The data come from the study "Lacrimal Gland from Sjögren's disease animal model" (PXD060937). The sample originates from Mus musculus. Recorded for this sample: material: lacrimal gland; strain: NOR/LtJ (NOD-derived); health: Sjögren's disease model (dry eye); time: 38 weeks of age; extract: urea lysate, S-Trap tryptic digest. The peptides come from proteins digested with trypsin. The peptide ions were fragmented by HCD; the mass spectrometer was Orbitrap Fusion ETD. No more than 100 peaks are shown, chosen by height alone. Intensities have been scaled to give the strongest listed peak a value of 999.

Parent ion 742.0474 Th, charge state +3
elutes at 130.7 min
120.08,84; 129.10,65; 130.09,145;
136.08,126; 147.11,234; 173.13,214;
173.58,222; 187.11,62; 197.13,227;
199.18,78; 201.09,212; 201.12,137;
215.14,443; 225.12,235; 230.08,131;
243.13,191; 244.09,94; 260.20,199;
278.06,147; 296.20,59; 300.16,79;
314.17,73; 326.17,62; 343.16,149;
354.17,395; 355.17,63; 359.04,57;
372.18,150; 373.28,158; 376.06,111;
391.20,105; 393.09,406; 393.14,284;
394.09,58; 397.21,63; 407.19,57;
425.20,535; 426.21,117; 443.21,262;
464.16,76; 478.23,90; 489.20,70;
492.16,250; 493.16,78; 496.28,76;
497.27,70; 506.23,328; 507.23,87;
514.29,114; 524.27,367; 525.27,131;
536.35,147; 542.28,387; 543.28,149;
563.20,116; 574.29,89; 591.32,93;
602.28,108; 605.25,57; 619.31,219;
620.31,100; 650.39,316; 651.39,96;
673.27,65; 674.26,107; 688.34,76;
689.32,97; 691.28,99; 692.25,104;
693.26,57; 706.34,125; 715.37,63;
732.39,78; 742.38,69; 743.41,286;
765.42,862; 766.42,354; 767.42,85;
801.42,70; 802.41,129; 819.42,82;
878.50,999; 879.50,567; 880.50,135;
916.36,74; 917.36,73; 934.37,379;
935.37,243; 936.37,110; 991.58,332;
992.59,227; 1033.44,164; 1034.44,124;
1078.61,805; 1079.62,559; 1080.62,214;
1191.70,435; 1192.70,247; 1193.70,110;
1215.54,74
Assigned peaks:
147.11,y1
260.20,y2
373.28,y3
536.35,y4
650.39,y5
765.42,y6
878.50,y7
991.58,y8
1078.61,y9
1191.70,y10
243.13,b2
372.18,b3
443.21,b4
542.28,b5
691.28,b6
934.37,b8
1033.44,b9
129.10,y1-H2O
130.09,y1-NH3
225.12,b2-H2O
354.17,b3-H2O
425.20,b4-H2O
524.27,b5-H2O
673.27,b6-H2O
916.36,b8-H2O
1215.54,b11-H2O
215.14,a2
514.29,a5
173.13,internal LS-CO
201.09,internal EA
201.12,internal LS
230.08,internal DN
244.09,internal QD
278.06,internal C(mmts)Q
300.16,internal EAV
314.17,internal LEA
343.16,internal QDV
391.20,internal NYL
393.09,internal C(mmts)QD
393.14,internal DNY
492.16,internal VC(mmts)QD
506.23,internal LDNY
136.08,immonium Y
355.17,b3-H2O isotope
394.09,internal C(mmts)QD isotope
426.21,b4-H2O isotope
493.16,internal VC(mmts)QD isotope
507.23,internal LDNY isotope
525.27,b5-H2O isotope
543.28,b5 isotope
651.39,y5 isotope
766.42,y6 isotope
767.42,y6 2nd isotope
879.50,y7 isotope
880.50,y7 2nd isotope
917.36,b8-H2O isotope
935.37,b8 isotope
936.37,b8 2nd isotope
992.59,y8 isotope
1034.44,b9 isotope
1079.62,y9 isotope
1080.62,y9 2nd isotope
1192.70,y10 isotope
1193.70,y10 2nd isotope
Peptide: ELEAVC(mmts)QDVLSLLDNYLIK
Conf.: 99%
Modified residues: methylthio (MMTS) blocking on C6 | Calculated mass: 2223.1167 Da | Matched intensity: 81% | Backbone bonds with an ion: 16 of 18 | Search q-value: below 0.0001 | Source protein: 14-3-3 protein gamma (Ywhag, P61982) | Position in protein: 92-110 | Precursor neutral mass: 2223.120 Da | Order not fixed by the main ion series: E1-L2, Q7-D8